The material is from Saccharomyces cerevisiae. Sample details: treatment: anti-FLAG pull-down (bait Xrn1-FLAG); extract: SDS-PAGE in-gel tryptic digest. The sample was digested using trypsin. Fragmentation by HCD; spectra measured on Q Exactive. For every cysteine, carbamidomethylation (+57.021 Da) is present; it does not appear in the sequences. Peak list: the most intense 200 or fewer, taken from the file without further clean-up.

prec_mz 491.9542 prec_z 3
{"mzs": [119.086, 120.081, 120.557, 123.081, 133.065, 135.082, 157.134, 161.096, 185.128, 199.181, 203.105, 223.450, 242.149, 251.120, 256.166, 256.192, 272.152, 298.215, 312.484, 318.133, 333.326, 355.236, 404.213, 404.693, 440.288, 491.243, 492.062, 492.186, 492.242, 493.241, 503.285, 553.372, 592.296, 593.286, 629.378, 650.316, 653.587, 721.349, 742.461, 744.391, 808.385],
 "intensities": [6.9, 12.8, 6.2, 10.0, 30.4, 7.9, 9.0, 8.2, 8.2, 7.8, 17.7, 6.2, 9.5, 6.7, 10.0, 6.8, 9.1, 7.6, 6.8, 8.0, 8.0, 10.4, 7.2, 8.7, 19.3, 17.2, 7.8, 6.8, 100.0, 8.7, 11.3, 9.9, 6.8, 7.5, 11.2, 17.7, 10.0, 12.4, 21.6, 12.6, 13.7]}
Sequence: IAILAAISAM[Oxidation]VDAAK
ID confidence: 0.90
Competing matches: none in contention
PTMs: oxidation on M10; Chemical formula: C65H116N16O20S; Calculated mass: 1472.8273 Da; Measured neutral mass: 1472.841 Da; Order not fixed by the main ion series: I1-A2, L4-A6, D12-K15
Fragment assignments: {"157.134": "a2", "185.128": "b2", "256.166": "int(LAA)", "298.215": "b3", "404.213": "y4", "404.693": "y8++", "503.285": "y5", "553.372": "b6", "650.316": "y6", "721.349": "y7", "744.391": "y8-CH4SO", "808.385": "y8"}